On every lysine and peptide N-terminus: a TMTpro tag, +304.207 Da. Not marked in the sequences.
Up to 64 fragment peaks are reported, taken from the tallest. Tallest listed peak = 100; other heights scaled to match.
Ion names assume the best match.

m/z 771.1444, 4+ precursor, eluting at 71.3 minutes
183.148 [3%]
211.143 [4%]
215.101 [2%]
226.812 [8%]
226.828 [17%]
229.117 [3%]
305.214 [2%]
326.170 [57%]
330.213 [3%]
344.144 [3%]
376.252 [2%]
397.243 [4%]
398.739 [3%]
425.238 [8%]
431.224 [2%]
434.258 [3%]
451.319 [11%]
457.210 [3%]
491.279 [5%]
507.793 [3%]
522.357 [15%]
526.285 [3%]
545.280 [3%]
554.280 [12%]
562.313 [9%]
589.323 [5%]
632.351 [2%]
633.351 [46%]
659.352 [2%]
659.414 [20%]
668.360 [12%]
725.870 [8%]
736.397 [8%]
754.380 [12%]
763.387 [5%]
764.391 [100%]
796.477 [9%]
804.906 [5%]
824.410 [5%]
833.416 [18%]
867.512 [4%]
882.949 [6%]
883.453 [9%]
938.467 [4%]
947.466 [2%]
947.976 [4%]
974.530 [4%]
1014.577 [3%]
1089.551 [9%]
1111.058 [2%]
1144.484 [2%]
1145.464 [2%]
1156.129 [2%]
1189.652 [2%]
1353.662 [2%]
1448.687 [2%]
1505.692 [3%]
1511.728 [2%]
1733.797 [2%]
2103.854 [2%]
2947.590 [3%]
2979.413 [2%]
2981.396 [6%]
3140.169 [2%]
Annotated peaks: y1 +K (451.319) | y2 +A (522.357) | y3 +H (659.414) | y3++ (330.213) | y4 +H (796.477) | y4++ (398.739) | y5 +A (867.512) | y5++ (434.258) | y6 +F (1014.577) | y6++ (507.793) | y7++ +Y (589.323) | y9++ +GT (668.360) | y10++ +N[Deamidated] (725.870) | y11++ +G (754.380) | y12++ +T (804.906) | y13++ +G (833.416) | y14++ +V (882.949) | y15++ +E (947.466) | y18++ +LDV (1111.058) | y23++ (1353.662) | b1 +A (376.252) | b2 +D (491.279) | b3 +A (562.313) | b4 +A (633.351) | b5 +M (764.391) | b7 +PL (974.530) | b8 +D (1089.551) | y9-H2O++ (659.352) | y13-H2O++ (824.410) | y15-H2O++ (938.467) | a5 (736.397) | int. PL-CO (183.148) | int. PL (211.143) | int. DV (215.101) | int. LD (229.117) | int. PLD (326.170) | int. DVE (344.144) | int. PLDV (425.238) | int. MPLD (457.210) | int. PLDVE (554.280) | tag ion (305.214) | y14++ iso1 (883.453) | y15++ iso1 (947.976)
Best match: ADAAMPLDVEVGTGN[Deamidated]GTYFAHHAK
Conf.: 0.99
Also possible: none
PTMs: deamidation on N15
Chemical formula: C124[13C]14H211N31[15N]4O42S
Explained intensity: 86%
Backbone bonds with an ion: 22 of 23
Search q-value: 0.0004
Protein: tRNA (guanine-N(7)-)-methyltransferase (trmB, Q6MQU0)
Residues: 31-54
Species: Bdellovibrio bacteriovorus
Measured neutral mass: 3080.548 Da
Residues the ladder does not order: G16-T17

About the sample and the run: Peptides were generated by digestion with trypsin. These spectra were measured on Orbitrap Fusion Lumos.